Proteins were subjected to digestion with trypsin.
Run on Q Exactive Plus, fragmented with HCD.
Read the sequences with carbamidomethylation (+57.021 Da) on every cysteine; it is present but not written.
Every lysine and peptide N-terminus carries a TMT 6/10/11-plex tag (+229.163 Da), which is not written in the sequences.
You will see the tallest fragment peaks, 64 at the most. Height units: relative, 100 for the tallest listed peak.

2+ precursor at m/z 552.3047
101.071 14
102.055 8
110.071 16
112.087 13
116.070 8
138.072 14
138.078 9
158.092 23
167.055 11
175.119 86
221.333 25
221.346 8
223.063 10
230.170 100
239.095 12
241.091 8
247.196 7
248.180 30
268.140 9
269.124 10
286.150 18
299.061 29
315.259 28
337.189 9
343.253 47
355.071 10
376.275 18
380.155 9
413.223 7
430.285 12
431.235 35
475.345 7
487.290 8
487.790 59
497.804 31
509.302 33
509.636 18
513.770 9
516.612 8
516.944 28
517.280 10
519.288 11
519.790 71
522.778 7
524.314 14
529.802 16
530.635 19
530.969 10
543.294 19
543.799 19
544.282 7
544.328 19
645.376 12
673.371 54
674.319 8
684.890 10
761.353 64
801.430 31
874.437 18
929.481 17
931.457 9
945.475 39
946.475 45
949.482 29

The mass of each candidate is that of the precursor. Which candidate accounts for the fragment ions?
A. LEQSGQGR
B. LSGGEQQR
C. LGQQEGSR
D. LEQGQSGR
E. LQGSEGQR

Option B.

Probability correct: 99%
Identified fragments:
175.119,y1+
431.235,y3+
674.319,y6+
761.353,y7+
343.253,b1+
430.285,b2+
544.328,b4+
673.371,b5+
801.430,b6+
929.481,b7+
158.092,y1-NH3+
286.150,y2-NH3+
413.223,y3-H2O+
315.259,a1+
645.376,a5+
543.294,parent-H2O++
101.071,Q immonium
102.055,E immonium
112.087,R-NH3 immonium
230.170,whole tag
543.799,parent-H2O++ isotope